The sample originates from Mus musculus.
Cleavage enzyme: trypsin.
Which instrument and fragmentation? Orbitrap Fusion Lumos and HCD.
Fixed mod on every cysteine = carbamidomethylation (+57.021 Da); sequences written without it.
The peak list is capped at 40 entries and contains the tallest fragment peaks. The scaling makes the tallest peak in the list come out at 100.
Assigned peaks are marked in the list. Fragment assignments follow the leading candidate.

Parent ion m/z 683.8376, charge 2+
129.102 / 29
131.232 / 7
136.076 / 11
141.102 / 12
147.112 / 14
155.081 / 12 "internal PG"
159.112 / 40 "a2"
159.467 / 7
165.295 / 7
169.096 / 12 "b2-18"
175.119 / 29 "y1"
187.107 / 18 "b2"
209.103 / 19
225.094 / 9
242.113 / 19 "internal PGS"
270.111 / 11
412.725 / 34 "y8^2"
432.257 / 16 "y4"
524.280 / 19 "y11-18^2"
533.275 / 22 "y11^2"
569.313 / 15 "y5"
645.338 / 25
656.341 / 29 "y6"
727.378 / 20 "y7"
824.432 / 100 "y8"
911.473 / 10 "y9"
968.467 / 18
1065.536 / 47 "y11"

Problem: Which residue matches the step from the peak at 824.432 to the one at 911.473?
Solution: That is a gap of 87.041, so it matches serine (S) (residue mass 87.032).

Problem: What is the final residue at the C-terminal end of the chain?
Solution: Arginine, R.

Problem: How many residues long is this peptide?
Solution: 14 residues in total.

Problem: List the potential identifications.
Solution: SVDPGSPASHSGLR
Est. probability: 99%

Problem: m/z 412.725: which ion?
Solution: m/z 412.725 is identified as y8^2, representing the last 8 residues (PASHSGLR), charge 2+.